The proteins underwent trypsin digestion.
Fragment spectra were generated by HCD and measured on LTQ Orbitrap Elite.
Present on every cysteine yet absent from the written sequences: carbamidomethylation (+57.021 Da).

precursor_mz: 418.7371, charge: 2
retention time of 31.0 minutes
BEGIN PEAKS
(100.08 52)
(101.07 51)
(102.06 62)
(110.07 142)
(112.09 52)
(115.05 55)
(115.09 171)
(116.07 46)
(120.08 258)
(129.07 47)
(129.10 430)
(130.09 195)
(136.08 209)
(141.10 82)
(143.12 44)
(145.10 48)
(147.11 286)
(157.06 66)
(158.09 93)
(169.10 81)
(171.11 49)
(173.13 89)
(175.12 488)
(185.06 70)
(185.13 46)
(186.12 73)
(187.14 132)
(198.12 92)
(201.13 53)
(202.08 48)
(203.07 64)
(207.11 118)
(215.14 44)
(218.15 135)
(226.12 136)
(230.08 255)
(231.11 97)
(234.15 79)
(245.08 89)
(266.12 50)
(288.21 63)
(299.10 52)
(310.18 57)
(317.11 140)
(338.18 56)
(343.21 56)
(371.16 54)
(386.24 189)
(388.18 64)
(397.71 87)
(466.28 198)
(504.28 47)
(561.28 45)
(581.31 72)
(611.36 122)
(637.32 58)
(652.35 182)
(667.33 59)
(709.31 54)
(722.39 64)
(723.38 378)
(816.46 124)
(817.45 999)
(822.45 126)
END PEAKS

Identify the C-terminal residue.
Lysine, K.

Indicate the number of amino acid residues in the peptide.
The peptide has 9 residues.

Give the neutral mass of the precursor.
It is 835.460 Da, since (m/z − 1.00728) × 2 gives that value.

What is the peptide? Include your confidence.
PQGPAPAAK
Conf.: 98%

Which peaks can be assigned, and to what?
147.11 is y1 | 218.15 is y2 | 386.24 is y4 | 611.36 is y7 | 226.12 is b2 | 129.10 is y1-H2O | 130.09 is y1-NH3 | 201.13 is y2-NH3 | 722.39 is y8-NH3 | 266.12 is b3-NH3 | 198.12 is a2 | 101.07 is imm Q

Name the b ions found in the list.
b2.

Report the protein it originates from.
F1F0 ATP synthase subunit f (ATP17, A0A1D8PRM5), residues 43 to 51.

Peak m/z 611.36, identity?
m/z 611.36 is labelled y7, which refers to the last 7 residues (GPAPAAK), charge 1+.

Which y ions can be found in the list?
y1, y2, y4 and y7.